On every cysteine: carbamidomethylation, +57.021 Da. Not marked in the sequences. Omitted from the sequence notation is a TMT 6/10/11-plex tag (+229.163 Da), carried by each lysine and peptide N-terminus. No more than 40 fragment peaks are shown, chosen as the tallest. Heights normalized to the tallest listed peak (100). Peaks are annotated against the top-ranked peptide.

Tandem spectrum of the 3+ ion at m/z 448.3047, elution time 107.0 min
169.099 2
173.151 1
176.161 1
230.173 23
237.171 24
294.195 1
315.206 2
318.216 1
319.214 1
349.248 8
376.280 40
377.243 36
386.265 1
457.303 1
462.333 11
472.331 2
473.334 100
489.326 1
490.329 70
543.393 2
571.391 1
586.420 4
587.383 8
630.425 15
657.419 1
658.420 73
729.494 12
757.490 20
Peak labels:
473.334: y2
658.420: b4
490.329: b2
376.280: y1
377.243: b1
237.171: y2 2+
230.173: intact tag
757.490: b5
630.425: a4
729.494: a5
462.333: a2
587.383: b3
349.248: a1
586.420: y3
169.099: int. PA
Top hit: FIPAVLPK
Confidence: 0.99
Mods: only the fixed ones | Share of listed intensity explained: 96% | Protein's organism: Desulfitobacterium hafniense | Order not fixed by the main ion series: none

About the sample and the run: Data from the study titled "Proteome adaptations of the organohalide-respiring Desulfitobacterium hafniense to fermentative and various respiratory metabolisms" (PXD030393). Species of origin: Desulfitobacterium hafniense DCB-2. Sample conditions: strain: DCB-2; material: cells; extract: OFF-Gel peptide fraction; fraction: 12. Digest: trypsin. Instrument used: Orbitrap Fusion Lumos. Fragmentation used: HCD.